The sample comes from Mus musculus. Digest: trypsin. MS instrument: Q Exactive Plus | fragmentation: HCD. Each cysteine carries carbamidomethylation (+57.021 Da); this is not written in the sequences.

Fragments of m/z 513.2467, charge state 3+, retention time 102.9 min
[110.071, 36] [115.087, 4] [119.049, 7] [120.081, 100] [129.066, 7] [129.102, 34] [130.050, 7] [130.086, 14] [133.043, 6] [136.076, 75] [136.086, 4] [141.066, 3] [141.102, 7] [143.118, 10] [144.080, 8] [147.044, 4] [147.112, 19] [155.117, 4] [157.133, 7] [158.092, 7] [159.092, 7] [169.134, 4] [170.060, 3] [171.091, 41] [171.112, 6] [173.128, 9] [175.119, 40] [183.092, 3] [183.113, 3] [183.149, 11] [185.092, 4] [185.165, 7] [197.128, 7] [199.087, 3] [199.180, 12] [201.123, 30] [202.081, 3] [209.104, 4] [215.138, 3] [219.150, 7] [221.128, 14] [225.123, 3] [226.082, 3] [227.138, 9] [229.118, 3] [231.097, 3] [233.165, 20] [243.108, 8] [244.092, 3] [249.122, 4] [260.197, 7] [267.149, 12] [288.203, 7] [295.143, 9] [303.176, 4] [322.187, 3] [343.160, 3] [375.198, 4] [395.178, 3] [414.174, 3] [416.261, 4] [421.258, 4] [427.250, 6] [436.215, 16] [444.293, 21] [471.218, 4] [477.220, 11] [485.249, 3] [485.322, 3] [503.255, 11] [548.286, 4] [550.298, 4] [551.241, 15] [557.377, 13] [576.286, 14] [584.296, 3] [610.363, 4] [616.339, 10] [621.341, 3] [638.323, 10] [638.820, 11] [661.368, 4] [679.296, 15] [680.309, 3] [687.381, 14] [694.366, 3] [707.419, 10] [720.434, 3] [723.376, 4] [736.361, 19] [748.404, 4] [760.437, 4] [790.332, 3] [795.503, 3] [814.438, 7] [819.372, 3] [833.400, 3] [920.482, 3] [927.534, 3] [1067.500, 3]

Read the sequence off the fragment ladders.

Precursor (3+) at m/z 513.2467: neutral mass 1536.718 Da.

y series (read from the C-terminus; start 19.018, water plus a proton):
y1 175.119: +156.101 = R
y(n) 436.215: +261.096 = maybe C(+57.02) + T, or F + N, or M(+15.99) + N; order not shown
y(n) 551.241: +115.026 = D
y(n) 679.296: +128.055 = Q
y(n) 1067.500: +388.204 = a gap, not read here
Intact peptide (MH+) less the final y ion: 470.23 = a gap, not read here

Beginning at a proton (1.007), read the b ions from the N-terminus:
b2 229.118: +228.111 = maybe D + L/I, or E + V, or M + P; order not shown
b3 343.160: +114.042 = N
b4 471.218: +128.058 = Q
b5 584.296: +113.078 = L/I

Between the cleavages of b 584.296 and y 679.296, by the precursor mass: 275.14 = maybe F + Q, or K + M(+15.99); order not shown

These singly charged ions give only part of the sequence: <gap 228.111>NQL<gap 275.14>QD<gap 261.096>R. Any L could be I.

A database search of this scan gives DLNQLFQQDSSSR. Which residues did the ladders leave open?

228.111: DL, 228.111 by calculation
275.14: FQ, 275.127 by calculation
261.096: SSS, 261.096 by calculation
Total: 1536.717 Da calculated, 1536.718 Da from the precursor.

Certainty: 99%
Marked peaks:
- immonium F, 120.08
- y1, 175.12
- a2, 201.12
- y4, 436.22
- y6, 679.30
- y5, 551.24
- y1-17, 158.09
- b4, 471.22
- b3, 343.16
- b2, 229.12
- b5, 584.30
- y9, 1067.50
- y7-18^2, 395.18
- y7-17, 790.33